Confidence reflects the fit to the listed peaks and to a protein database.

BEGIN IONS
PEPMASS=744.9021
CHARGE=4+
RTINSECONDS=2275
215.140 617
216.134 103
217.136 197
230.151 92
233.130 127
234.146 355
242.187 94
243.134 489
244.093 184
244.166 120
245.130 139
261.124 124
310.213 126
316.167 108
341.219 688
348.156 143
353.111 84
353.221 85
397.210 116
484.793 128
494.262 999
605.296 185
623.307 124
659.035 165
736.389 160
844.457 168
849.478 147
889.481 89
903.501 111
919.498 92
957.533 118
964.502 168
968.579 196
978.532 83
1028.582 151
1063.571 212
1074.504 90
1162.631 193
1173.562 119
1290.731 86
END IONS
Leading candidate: LEDQETKTEVLETGIKVVDLLEPYSK (99%)
PTMs: none
Precursor mass error: +6.8 ppm
Matched intensity: 63%
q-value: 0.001
Taxon: Nitrospira moscoviensis
Observed mass: 2975.579 Da
Stretches of unproven order: L1-E2, D3-E9, L11-I15, S25-K26
Labelled peaks: 215.14 -> a2+, 216.13 -> y2-H2O+, 230.15 -> TK internal, 233.13 -> PY-CO internal, 234.15 -> y2+, 242.19 -> IK internal, 243.13 -> b2+, 244.09 -> DQ internal, 261.12 -> PY internal, 348.16 -> PYS internal, 397.21 -> y3+, 494.26 -> y4+, 605.30 -> y5-H2O+, 623.31 -> y5+, 736.39 -> y6+, 849.48 -> y7+, 964.50 -> y8+, 1063.57 -> y9+, 1074.50 -> b9+, 1162.63 -> y10+, 1173.56 -> b10+, 1290.73 -> y11+

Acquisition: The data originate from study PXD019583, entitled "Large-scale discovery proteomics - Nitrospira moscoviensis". Species of origin: Nitrospira moscoviensis. Conditions of this sample: strain: M-1; genome: NZ_CP011801.1; material: cells; medium: NOB mineral salts medium with nitrite; setting: membrane bioreactor, steady state; extract: membrane protein fraction (DDM solubilised). The proteins were cleaved with trypsin. For these measurements the instrument was Q Exactive.